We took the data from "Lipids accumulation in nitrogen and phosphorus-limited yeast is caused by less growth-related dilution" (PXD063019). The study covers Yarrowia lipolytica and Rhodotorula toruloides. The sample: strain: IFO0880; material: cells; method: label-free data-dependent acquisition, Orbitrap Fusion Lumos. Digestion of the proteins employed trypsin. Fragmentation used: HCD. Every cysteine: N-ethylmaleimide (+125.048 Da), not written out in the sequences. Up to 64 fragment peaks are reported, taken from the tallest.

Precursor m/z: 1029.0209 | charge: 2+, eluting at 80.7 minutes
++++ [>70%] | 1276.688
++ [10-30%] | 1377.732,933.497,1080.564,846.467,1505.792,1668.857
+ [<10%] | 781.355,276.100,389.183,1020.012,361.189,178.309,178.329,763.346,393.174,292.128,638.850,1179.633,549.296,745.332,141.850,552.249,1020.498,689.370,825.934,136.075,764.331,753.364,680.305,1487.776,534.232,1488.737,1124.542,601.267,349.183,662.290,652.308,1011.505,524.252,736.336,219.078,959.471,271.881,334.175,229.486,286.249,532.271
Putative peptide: SMGIYQTPVFSPSLSLSSR
Confidence in the match: near certain, 99%
Intensity explained: 90% | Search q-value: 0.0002 | Neutral mass: 2056.027 Da | Termini: one end was not made by the enzyme | Order not fixed by the main ion series: S1-M2, P12-L14, S15-L16, S17-R19
Fragment annotation: y_12 1276.688, y_13 1377.732, y_9 933.497, y_10 1080.564, y_8 846.467, y_14 1505.792, y_15 1668.857, b_7 781.355, b_3 276.100, b_4 389.183, prec-18^2+ 1020.012, a_4 361.189, b_7-18 763.346, YQT internal 393.174, YQ internal 292.128, y_12^2+ 638.850, y_11 1179.633, y_5 549.296, b_5 552.249, prec-17^2+ 1020.498, y_13^2+ 689.370, y_15-18^2+ 825.934, Y immonium 136.075, b_7-17 764.331, b_6 680.305, y_14-18 1487.776, b_5-18 534.232, b_10 1124.542, y_3 349.183, b_6-18 662.290, a_6 652.308, a_5 524.252, b_2 219.078, b_9-18 959.471, GIY internal 334.175, y_5-17 532.271